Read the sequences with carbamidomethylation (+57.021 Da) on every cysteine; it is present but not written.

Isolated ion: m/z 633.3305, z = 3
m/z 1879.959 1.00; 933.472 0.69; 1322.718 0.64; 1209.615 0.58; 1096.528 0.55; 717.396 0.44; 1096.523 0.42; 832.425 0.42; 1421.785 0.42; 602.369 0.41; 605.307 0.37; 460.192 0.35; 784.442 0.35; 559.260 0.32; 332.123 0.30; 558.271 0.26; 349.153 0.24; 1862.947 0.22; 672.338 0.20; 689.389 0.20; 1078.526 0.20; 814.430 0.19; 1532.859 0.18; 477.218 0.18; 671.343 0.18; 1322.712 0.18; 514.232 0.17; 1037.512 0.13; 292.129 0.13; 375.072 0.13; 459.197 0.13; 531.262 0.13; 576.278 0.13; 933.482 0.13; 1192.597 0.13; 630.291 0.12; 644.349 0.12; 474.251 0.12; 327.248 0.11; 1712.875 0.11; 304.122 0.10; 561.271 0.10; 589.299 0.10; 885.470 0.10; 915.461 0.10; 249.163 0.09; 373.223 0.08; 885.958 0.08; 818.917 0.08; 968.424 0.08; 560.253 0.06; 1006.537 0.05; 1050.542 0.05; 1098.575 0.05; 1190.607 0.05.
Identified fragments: y8 (933.472) | y10 (1209.615) | y9 (1096.528) | y6 (717.396) | y7 (832.425) | y12 (1421.785) | y5 (602.369) | y10++ (605.307) | b4-NH3 (460.192) | b7-H2O (784.442) | b5-NH3 (559.260) | b3-NH3 (332.123) | b5-H2O (558.271) | b3 (349.153) | b6-NH3 (672.338) | y9-H2O (1078.526) | b4 (477.218) | b6-H2O (671.343) | y11 (1322.712) | YQ internal (292.129) | b4-H2O (459.197) | b5 (576.278) | y10-NH3 (1192.597) | y14 (1712.875) | y15++ (885.470) | y8-H2O (915.461) | b14-H2O++ (818.917)
Match: QGYQVILYTDDTTRPK
Match probability: 99%
Modified residues: none
Calculated monoisotopic mass: 1896.9581 Da
Intensity explained: 61%
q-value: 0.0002
Neutral mass: 1896.970 Da

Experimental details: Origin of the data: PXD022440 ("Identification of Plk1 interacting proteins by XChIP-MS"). The sample derives from Xenopus laevis. Conditions of this sample: material: chromatin immunoprecipitate from sperm nuclei replicated in egg extract; extract: formaldehyde cross-linked chromatin immunoprecipitation, in-gel tryptic digest. Cleaved with trypsin. What were the spectra measured on? TripleTOF 4600.